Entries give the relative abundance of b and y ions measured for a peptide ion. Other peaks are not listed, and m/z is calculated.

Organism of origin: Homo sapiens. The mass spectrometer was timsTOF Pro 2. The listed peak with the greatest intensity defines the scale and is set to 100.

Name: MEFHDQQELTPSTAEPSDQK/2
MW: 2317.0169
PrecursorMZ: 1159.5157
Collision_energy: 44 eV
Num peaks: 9
275.1714 100 y2
574.2831 33 y5
660.2446 78 b5
774.3629 71 y7
916.3618 81 b7
1059.4952 38 y10
1158.4884 49 b9
1160.5430 79 y11
1259.5361 81 b10

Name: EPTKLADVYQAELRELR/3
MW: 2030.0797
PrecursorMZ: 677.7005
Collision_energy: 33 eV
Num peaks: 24
227.1026 40 b2
288.2030 75 y2
328.1503 31 b3
343.7190 35 y5^2
417.2456 35 y3
456.2453 39 b4
569.3293 23 b5
573.2955 28 b10^2
573.3467 27 y4
589.3198 51 y9^2
638.8541 37 y10^2
673.3353 33 b12^2
686.4308 15 y5
696.3675 24 y11^2
731.8860 41 y12^2
755.3934 13 b7
788.4281 100 y13^2
807.9279 22 b14^2
852.4756 27 y14^2
872.4492 44 b15^2
886.5105 38 y7
902.9995 28 y15^2
951.5258 33 y16^2
1145.5837 11 b10

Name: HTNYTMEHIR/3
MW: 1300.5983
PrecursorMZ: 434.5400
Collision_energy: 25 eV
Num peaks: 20
239.1139 26 b2
288.2030 36 y2
309.1375 18 b5^2
343.1761 27 y5^2
353.1568 29 b3
393.7000 20 y6^2
425.2619 58 y3
507.7085 13 b8^2
516.2202 9 b4
532.2531 13 y8^2
554.3045 100 y4
564.2505 11 b9^2
582.7770 14 y9^2
617.2678 16 b5
685.3450 84 y5
748.3083 15 b6
786.3927 29 y6
877.3509 7 b7
949.4560 22 y7
1063.4989 22 y8

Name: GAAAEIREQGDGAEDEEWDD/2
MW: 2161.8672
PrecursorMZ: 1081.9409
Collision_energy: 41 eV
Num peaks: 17
435.1510 49 y3
513.2667 10 b6
564.1936 11 y4
669.3679 61 b7
693.2362 49 y5
798.4105 100 b8
808.2632 37 y6
926.4690 28 b9
937.3058 58 y7
1008.3429 22 y8
1065.3644 26 y9
1098.5175 61 b11
1226.5760 39 b13
1237.4127 40 y11
1355.6187 21 b14
1470.6455 65 b15
1494.5139 61 y13

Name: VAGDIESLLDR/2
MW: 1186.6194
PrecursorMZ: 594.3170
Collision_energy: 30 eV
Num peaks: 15
290.1459 25 y2
343.1612 27 b4
403.2299 17 y3
456.2453 10 b5
516.3140 31 y4
585.2878 24 b6
603.3461 100 y5
672.3199 24 b7
732.3887 71 y6
785.4039 13 b8
845.4727 8 y7
960.4996 29 y8
1013.5150 6 b10
1017.5211 85 y9
1088.5582 24 y10

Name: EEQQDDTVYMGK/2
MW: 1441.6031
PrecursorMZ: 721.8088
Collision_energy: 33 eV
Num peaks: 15
335.1747 93 y3
387.1510 45 b3
498.2381 100 y4
515.2096 41 b4
597.3065 41 y5
630.2366 21 b5
698.3542 50 y6
813.3811 10 y7
846.3112 20 b7
928.4081 83 y8
945.3796 41 b8
1056.4667 50 y9
1108.4429 11 b9
1184.5253 53 y10
1239.4834 10 b10

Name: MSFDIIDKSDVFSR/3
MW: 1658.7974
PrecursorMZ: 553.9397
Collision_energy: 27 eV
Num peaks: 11
477.2380 71 y8^2
481.1751 65 b4
508.2878 35 y4
533.7800 52 y9^2
590.3220 73 y10^2
623.3148 24 y5
647.8355 98 y11^2
721.3698 76 y12^2
764.8857 100 y13^2
953.4687 47 y8
1066.5527 84 y9

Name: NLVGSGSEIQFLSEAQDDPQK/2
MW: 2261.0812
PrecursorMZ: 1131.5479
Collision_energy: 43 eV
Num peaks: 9
372.2242 53 y3
471.2562 49 b5
487.2511 66 y4
528.2776 96 b6
857.4363 66 b9
985.4949 100 b10
1130.5323 23 y10
1132.5634 79 b11
1518.7434 83 y13

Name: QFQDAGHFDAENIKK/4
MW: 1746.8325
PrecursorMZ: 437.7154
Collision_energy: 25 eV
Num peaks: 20
251.6710 34 y4^2
275.2078 18 y2
276.1343 21 b2
351.7109 32 y6^2
388.2918 28 y3
409.2243 15 y7^2
466.2065 25 b8^2
482.7585 36 y8^2
502.3347 9 y4
551.2880 68 y9^2
559.2385 3 b10^2
579.7988 100 y10^2
615.3173 18 y11^2
631.3774 14 y5
672.8307 19 y12^2
702.4145 23 y6
736.8600 14 y13^2
784.3373 7 b7
817.4414 14 y7
964.5098 13 y8

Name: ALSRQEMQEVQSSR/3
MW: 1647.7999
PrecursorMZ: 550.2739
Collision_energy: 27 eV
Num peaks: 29
262.1510 9 y2
272.1605 12 b3
288.6586 9 y5^2
343.1850 20 b6^2
349.1830 21 y3
408.7053 11 b7^2
417.2092 10 y7^2
428.2616 7 b4
472.7346 16 b8^2
477.2416 100 y4
482.7295 8 y8^2
537.2559 24 b9^2
556.3202 16 b5
576.3100 88 y5
586.7900 10 b10^2
611.2800 6 y10^2
650.8193 9 b11^2
685.3628 50 b6
689.3306 6 y11^2
705.3526 87 y6
732.8466 93 y12^2
737.8514 2 b13^2
789.3887 20 y13^2
816.4033 52 b7
833.4112 52 y7
944.4619 24 b8
964.4517 5 y8
1073.5044 19 b9
1172.5729 6 b10

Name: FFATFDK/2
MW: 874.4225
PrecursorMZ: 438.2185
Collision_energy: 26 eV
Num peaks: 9
262.1397 18 y2
295.1441 16 b2
366.1812 12 b3
409.2082 31 y3
467.2289 11 b4
510.2558 21 y4
581.2930 100 y5
728.3614 50 y6
729.3243 14 b6

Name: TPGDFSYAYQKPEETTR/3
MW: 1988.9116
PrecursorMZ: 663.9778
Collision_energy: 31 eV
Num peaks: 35
256.1292 7 b3
276.1666 4 y2
366.6798 14 y6^2
371.1561 11 b4
377.2143 6 y3
430.7273 7 y7^2
494.7565 6 y8^2
506.2569 9 y4
518.2245 6 b5
576.2882 17 y9^2
605.2566 8 b6
611.8068 12 y10^2
629.7906 4 b11^2
635.2995 9 y5
678.3170 4 b12^2
693.3384 7 y11^2
732.3522 100 y6
736.8544 9 y12^2
742.8383 5 b13^2
768.3199 4 b7
810.3887 13 y13^2
839.3570 19 b8
860.4472 11 y7
867.9021 12 y14^2
896.4128 62 y15^2
908.4072 7 b16^2
944.9392 22 y16^2
988.5058 11 y8
1002.4203 6 b9
1130.4789 4 b10
1151.5691 9 y9
1222.6062 3 y10
1258.5739 6 b11
1385.6696 2 y11
1472.7017 1 y12